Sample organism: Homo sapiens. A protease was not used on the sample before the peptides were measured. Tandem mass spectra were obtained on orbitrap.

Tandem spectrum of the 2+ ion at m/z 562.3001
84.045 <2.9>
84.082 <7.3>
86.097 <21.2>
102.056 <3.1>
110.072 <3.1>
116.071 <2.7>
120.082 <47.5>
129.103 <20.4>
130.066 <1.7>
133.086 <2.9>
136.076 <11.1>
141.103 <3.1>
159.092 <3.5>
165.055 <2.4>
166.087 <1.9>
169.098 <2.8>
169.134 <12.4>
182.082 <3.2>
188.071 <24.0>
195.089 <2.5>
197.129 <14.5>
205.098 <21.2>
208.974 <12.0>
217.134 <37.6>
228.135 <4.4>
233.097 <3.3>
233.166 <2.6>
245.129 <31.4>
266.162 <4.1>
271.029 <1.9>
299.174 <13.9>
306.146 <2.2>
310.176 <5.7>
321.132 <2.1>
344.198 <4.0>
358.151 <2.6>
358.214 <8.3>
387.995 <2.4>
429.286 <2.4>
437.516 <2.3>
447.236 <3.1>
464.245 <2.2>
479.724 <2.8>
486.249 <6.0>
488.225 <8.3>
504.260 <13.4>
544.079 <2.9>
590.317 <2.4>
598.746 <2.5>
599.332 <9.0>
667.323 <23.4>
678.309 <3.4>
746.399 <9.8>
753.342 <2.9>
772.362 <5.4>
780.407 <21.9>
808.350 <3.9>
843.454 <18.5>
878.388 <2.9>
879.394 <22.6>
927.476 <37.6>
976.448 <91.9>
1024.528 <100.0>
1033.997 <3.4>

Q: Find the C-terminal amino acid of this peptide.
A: Tyrosine (Y).

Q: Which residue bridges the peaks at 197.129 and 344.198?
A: Gap of 147.069 observed, consistent with residue mass 147.068 for phenylalanine (F).

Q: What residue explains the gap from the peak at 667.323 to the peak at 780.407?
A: With a residue mass of 113.084, leucine or isoleucine (L/I) matches the gap of 113.084.

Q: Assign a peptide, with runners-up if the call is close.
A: VPFIYGHKY (confident)

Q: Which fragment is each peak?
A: y1 (182.08), y2 (310.18), y3 (447.24), y4 (504.26), y5 (667.32), y6 (780.41), y7 (927.48), y7 2+ (464.25), y8 (1024.53), b2 (197.13), b3 (344.20), y4-H2O (486.25), a2 (169.13), internal GH (195.09), internal PF-CO (217.13), internal PF (245.13), internal HK (266.16), internal YGH (358.15), internal PFI (358.21), Imm-K-NH3 (84.08), Imm-L/I (86.10), Imm-H (110.07), Imm-F (120.08), Imm-Y (136.08)

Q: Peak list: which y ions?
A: y1, y2, y3, y4, y5, y6, y7 and y8.